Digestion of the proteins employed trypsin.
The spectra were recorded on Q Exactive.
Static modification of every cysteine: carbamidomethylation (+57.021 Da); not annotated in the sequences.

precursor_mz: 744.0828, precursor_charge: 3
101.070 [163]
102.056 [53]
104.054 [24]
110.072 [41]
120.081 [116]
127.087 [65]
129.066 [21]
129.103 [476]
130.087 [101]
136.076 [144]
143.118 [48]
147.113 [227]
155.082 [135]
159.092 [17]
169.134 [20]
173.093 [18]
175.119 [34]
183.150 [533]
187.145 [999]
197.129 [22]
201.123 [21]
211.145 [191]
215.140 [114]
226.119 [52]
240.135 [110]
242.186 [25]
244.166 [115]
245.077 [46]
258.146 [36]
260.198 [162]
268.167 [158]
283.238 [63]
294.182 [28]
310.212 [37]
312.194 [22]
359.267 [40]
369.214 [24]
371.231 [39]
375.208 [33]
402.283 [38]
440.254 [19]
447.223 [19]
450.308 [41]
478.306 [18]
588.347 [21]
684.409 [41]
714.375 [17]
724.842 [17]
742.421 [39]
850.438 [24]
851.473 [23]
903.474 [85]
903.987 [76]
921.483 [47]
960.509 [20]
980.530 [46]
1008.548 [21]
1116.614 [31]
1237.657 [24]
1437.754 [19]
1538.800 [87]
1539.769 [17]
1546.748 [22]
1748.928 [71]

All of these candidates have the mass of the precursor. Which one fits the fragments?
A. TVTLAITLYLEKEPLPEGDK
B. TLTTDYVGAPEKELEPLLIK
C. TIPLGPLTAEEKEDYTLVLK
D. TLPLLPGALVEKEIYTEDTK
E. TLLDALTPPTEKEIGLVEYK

Choose C, TIPLGPLTAEEKEDYTLVLK. The matched b and y ions number 2 for A, 5 for B, 13 for C, 6 for D and 3 for E.

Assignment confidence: 0.99
Annotated peaks: 102.06 Imm-E | 127.09 internal GP-28 | 129.10 y1-18 | 130.09 y1-17 | 136.08 Imm-Y | 147.11 y1 | 155.08 internal GP | 173.09 internal TA | 183.15 internal IP-28 | 187.15 a2 | 197.13 b2-18 | 211.15 internal IP | 215.14 b2 | 240.14 internal EK-18 | 242.19 y2-18 | 245.08 internal ED | 258.15 internal EK | 260.20 y2 | 268.17 internal PLG | 294.18 b3-18 | 312.19 b3 | 359.27 y3 | 369.21 internal GPLT | 478.31 internal PLGPL | 851.47 y7 | 903.47 y16^2 | 980.53 y8 | 1008.55 y18^2 | 1237.66 y10 | 1437.75 y12 | 1538.80 y13 | 1748.93 y15